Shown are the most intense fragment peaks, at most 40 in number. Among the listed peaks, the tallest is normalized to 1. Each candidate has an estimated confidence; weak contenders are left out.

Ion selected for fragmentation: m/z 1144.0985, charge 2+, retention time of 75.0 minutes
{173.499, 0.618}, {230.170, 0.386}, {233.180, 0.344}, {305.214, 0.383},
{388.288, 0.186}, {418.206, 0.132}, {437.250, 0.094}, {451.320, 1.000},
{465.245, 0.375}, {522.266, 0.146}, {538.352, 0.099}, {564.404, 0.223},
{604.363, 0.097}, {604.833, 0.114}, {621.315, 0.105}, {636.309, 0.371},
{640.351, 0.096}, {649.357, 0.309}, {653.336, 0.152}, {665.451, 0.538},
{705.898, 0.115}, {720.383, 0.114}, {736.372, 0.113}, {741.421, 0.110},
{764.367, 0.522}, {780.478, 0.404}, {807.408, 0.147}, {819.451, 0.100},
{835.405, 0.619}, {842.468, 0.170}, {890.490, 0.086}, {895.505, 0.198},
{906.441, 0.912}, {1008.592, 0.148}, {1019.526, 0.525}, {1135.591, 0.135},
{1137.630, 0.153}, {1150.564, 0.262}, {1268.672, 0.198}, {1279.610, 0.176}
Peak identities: 451.320 [y1 +K(+304.21)], 564.404 [y2 +L], 665.451 [y3 +T], 780.478 [y4 +D], 895.505 [y5 +D], 1008.592 [y6 +L], 1137.630 [y7 +E], 1268.672 [y8 +M], 465.245 [b1 +(+304.21)-C(+57.02)], 522.266 [b2 +G], 636.309 [b3 +N], 764.367 [b4 +Q], 835.405 [b5 +A], 906.441 [b6 +A], 1019.526 [b7 +I], 1150.564 [b8 +M], 1279.610 [b9 +E], 437.250 [a1], 736.372 [a4], 807.408 [a5], 1135.591 [parent-NH3 2+], 305.214 [cleaved tag]
Proposed peptide: (+304.21)-C(+57.02)GNQAAIMELDDTLK(+304.21) 99%
Modified residues: a TMTpro tag on the N-terminus, carbamidomethylation on C1 and a TMTpro tag on K15
Elemental formula: C84[13C]14H165N21[15N]4O32S2
Matched intensity: 70%
Precursor neutral mass: 2286.182 Da

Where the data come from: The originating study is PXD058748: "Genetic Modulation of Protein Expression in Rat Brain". Material from Rattus norvegicus was analysed. Recorded for this sample: material: whole brain. The proteins had been digested by trypsin. Recorded with HCD fragmentation (instrument: Orbitrap Fusion).